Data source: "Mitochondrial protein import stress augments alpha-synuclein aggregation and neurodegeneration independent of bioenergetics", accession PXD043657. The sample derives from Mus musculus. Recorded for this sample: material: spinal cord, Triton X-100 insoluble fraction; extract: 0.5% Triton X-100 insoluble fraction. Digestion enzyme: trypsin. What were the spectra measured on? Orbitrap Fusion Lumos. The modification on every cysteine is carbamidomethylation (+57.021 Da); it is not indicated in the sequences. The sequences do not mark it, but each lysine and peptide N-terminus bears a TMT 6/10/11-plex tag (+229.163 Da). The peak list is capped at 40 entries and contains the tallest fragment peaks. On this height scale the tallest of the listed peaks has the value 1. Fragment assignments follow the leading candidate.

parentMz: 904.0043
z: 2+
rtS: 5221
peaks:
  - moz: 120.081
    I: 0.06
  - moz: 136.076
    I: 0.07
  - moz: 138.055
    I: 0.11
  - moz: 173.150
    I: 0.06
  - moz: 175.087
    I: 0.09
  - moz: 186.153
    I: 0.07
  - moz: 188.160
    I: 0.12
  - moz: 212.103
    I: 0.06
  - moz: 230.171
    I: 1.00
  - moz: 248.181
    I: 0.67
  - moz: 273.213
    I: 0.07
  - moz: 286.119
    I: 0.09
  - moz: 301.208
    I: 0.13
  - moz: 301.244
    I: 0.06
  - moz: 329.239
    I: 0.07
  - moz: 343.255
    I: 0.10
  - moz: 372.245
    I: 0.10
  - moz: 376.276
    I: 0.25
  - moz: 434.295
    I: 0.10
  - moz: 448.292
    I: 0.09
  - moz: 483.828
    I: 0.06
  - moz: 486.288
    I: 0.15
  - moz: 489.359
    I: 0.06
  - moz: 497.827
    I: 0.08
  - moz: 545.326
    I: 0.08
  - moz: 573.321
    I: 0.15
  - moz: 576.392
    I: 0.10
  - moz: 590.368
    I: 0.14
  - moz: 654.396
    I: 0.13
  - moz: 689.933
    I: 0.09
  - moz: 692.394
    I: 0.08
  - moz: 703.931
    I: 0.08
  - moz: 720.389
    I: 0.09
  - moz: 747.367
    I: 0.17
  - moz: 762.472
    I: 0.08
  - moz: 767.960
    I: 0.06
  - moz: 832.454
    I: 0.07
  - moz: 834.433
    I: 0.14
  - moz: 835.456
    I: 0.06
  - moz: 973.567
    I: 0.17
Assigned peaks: 120.081 -> imm. F; 230.171 -> intact tag; 273.213 -> a1; 301.208 -> b1; 372.245 -> b2; 376.276 -> y1; 486.288 -> b3; 489.359 -> y2; 545.326 -> a4; 573.321 -> b4; 576.392 -> y3; 692.394 -> a5; 720.389 -> b5; 762.472 -> y4; 834.433 -> b6; 973.567 -> y6
Proposed peptides:
1. AANSFNPNWSLK: 99%
Modified residues: only the fixed ones
Chemical formula: C77[13C]8H129N19[15N]2O22
Calculated monoisotopic mass: 1805.9830 Da
Error: +6.1 ppm
Explained intensity: 50%
Observed mass: 1805.994 Da
Residues the ladder does not order: P7-N8